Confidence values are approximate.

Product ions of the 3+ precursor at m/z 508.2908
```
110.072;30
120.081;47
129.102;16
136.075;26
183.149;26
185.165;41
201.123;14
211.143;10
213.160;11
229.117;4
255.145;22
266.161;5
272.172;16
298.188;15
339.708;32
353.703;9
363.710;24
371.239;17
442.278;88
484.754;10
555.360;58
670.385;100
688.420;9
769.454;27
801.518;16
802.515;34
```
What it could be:
- HKPIFMVDIAVPR, 0.99
Calculated monoisotopic mass: 1521.8490 Da
Precursor mass error: +1.0 ppm
Matched intensity: 67%
Backbone bonds with an ion: 7 of 12
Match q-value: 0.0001
Protein match: Glutamyl-tRNA reductase (hemA, Q88PW6)
Protein positions: 269-281
Ions assigned: 110.072 immonium H, 120.081 immonium F, 183.149 internal-PI-28, 201.123 internal-DI-28, 211.143 internal-PI, 229.117 internal-DI, 255.145 y2-17, 266.161 b2, 272.172 y2, 371.239 y3, 442.278 y4, 484.754 b8^2, 555.360 y5, 670.385 y6, 769.454 y7

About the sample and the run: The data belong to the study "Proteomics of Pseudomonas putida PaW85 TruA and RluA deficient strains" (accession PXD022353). Organism of origin: Pseudomonas putida KT2440. Conditions of this sample: strain: PaW85 (KT2440 isogenic); material: whole cells; genotype: rluA deletion; medium: M9 glucose + casamino acids; time: mid-log phase. Digest: trypsin. Spectra were acquired on LTQ Orbitrap XL.